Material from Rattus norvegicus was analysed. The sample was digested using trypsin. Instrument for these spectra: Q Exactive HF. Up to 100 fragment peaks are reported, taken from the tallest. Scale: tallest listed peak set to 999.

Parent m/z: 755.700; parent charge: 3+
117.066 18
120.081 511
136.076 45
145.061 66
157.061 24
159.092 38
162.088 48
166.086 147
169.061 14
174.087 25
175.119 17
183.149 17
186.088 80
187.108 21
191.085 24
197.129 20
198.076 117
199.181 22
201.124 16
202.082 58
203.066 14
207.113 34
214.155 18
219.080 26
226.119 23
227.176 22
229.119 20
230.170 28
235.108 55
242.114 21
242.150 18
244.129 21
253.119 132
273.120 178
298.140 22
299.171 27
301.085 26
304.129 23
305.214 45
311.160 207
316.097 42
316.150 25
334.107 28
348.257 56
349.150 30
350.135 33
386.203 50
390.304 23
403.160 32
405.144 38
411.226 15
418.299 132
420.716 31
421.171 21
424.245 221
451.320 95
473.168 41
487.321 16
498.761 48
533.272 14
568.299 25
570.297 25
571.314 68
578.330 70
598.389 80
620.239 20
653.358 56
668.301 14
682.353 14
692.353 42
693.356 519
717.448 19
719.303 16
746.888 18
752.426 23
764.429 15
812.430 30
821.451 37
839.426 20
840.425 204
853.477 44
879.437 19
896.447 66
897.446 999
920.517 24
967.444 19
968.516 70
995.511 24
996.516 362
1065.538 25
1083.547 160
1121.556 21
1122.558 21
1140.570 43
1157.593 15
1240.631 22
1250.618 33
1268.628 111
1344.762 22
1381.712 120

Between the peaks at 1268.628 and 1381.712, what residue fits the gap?
The observed gap, 113.084, agrees with the residue mass of leucine or isoleucine (L/I), 113.084.

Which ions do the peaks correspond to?
166.09 -> y1+ +F, 253.12 -> y2+ +S, 418.30 -> b1+ +(+304.21)-L, 578.33 -> b2+ +C(+57.02), 693.36 -> b3+ +D, 840.43 -> b4+ +F, 897.45 -> b5+ +G, 996.52 -> b6+ +V, 1083.55 -> b7+ +S, 1140.57 -> b8+ +G, 1268.63 -> b9+ +Q, 1381.71 -> b10+ +L, 235.11 -> y2-H2O+, 349.15 -> y3-H2O+, 350.14 -> y3-NH3+, 421.17 -> y4-NH3+, 879.44 -> b5-H2O+, 1065.54 -> b7-H2O+, 1122.56 -> b8-H2O+, 1250.62 -> b9-H2O+, 390.30 -> a1+, 812.43 -> a4+, 968.52 -> a6+, 1240.63 -> a9+, 117.07 -> internal SG-CO, 145.06 -> internal SG, 174.09 -> internal NS-CO, 186.09 -> internal GQ, 187.11 -> internal VS, 191.09 -> internal SM-CO, 199.18 -> internal LI-CO, 201.12 -> internal ID-CO, 202.08 -> internal NS, 203.07 -> internal DS, 214.16 -> internal QL-CO, 219.08 -> internal SM, 226.12 -> internal GVS-H2O, 227.18 -> internal LI, 229.12 -> internal ID, 242.15 -> internal QL, 244.13 -> internal GVS, 273.12 -> internal SGQ, 298.14 -> internal IDS-H2O, 299.17 -> internal GQL, 316.10 -> internal DSM-H2O, 316.15 -> internal IDS, 334.11 -> internal DSM, 386.20 -> internal SGQL, 405.14 -> internal DSMA, 120.08 -> imm(F), 305.21 -> whole tag

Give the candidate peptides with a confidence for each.
1) (+304.21)-LC(+57.02)DFGVSGQLIDSMANSF, confident, 99%